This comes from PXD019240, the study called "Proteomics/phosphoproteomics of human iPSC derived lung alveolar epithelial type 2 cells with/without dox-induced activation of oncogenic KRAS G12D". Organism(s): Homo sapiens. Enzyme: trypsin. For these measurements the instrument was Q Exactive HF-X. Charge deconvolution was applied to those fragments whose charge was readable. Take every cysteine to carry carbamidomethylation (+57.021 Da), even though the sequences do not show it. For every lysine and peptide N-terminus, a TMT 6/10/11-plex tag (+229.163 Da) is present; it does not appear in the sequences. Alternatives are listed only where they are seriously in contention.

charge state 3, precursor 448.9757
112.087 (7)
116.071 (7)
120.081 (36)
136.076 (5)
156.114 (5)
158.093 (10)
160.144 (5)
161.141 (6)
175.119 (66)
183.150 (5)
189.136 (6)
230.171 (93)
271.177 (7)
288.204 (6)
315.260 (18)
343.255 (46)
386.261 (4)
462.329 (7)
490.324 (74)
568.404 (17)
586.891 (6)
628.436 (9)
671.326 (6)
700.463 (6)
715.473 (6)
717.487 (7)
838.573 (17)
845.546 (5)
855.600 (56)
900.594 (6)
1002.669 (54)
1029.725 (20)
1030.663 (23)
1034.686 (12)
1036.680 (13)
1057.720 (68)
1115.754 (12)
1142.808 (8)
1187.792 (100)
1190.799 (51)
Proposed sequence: LFPLKIR (confidence 99%)
Modified residues: only the fixed ones | Calculated mass: 1343.9059 Da | Precursor mass error: -0.4 ppm | Cleavages seen: 5 of 6 | Taxon: Homo sapiens | Observed mass: 1343.905 Da | Order taken from the database: P3-L4
Ions assigned: 112.087 imm. R-17, 120.081 imm. F, 158.093 y1-17, 175.119 y1, 230.171 tag ion, 271.177 y2-17, 288.204 y2, 315.260 a1, 343.255 b1, 462.329 a2, 490.324 b2, 568.404 int. PLK, 628.436 y3-17, 700.463 b4, 715.473 int. FPLK, 838.573 y5-17, 855.600 y5, 1002.669 y6, 1029.725 a5, 1057.720 b5